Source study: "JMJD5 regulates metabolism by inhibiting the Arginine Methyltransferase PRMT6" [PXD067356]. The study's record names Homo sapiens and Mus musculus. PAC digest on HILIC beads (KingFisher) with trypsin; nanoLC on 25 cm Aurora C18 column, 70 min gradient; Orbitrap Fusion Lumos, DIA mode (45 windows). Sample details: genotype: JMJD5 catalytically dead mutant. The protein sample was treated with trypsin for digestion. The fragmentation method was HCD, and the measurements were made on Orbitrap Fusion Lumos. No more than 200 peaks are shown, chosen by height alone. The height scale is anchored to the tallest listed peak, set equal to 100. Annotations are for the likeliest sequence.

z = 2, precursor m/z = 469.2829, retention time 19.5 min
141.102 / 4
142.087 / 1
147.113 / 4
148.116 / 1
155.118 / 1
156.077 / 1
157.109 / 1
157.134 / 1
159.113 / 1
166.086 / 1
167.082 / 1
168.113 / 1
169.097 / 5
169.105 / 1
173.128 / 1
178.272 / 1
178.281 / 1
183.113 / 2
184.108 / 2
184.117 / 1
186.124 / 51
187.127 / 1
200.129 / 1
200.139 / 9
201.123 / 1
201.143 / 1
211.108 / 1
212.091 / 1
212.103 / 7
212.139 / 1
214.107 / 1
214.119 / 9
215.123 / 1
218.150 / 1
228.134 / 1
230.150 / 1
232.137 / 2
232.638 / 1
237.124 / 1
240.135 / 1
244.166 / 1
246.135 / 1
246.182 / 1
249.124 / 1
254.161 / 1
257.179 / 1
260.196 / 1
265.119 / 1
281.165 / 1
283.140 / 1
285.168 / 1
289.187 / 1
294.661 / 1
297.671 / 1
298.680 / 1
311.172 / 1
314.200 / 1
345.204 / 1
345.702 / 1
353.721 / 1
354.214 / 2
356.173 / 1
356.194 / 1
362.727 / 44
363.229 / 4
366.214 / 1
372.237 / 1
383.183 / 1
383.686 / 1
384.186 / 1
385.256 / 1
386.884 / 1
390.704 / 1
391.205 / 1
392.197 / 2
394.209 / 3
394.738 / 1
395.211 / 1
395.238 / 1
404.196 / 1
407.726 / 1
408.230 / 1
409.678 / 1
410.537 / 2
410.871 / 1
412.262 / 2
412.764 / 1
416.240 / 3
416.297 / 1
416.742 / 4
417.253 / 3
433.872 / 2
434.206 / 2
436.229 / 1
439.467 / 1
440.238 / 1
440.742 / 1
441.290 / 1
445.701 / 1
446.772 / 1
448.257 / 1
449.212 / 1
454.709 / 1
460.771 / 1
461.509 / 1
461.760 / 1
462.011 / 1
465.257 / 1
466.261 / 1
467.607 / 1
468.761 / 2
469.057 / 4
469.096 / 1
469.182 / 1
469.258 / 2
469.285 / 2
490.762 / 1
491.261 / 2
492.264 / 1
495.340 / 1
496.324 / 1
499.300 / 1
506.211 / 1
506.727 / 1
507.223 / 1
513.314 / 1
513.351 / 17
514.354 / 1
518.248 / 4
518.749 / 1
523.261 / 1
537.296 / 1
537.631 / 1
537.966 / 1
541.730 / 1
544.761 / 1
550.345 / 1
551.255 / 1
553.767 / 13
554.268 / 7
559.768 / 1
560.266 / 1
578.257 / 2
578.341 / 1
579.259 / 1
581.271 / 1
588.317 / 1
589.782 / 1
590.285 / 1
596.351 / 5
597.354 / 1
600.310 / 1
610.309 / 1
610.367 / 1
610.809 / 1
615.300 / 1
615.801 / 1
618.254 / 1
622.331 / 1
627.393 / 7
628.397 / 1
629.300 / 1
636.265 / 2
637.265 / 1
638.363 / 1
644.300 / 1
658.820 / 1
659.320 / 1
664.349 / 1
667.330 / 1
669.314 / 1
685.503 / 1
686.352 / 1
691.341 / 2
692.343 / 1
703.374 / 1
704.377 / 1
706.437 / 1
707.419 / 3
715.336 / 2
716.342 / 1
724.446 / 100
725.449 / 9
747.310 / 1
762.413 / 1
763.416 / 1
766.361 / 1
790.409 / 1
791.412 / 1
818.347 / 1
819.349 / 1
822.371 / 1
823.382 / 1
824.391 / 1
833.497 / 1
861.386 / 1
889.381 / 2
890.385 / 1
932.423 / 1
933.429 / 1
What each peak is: 147.113 [y1], 148.116 [y1 13C], 184.108 [int(PN-CO)], 186.124 [a2], 187.127 [a2 13C], 212.103 [int(PN)], 214.119 [b2], 215.123 [b2 13C], 254.161 [int(PR)], 257.179 [y4^2+], 260.196 [y2], 311.172 [b3], 314.200 [y5^2+], 354.214 [y6-NH3^2+], 362.727 [y6^2+], 363.229 [y6^2+ 13C], 412.262 [y7^2+], 412.764 [y7^2+ 13C], 416.297 [y3], 460.771 [prec-NH3^2+], 465.257 [int(PNPR)], 466.261 [int(PNPR) 13C], 469.285 [prec^2+], 495.340 [y4-H2O], 496.324 [y4-NH3], 513.351 [y4], 514.354 [y4 13C], 578.341 [int(PNPRI)], 610.367 [y5-NH3], 627.393 [y5], 628.397 [y5 13C], 707.419 [y6-NH3], 724.446 [y6], 725.449 [y6 13C]
Matches:
* NVPNPRIK (confidence 99%)
Formula: C41H72N14O11; Error: +0.8 ppm; Matched intensity: 62%; Cleavages seen: 7 of 7; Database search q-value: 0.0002; Residues the ladder does not order: none
Another precursor seems to contribute: RYEEIVK, charge 2, m/z 468.76; its peaks: 246.182 [y2], 449.212 [b3], 578.257 [b4], 691.341 [b5], 790.409 [b6]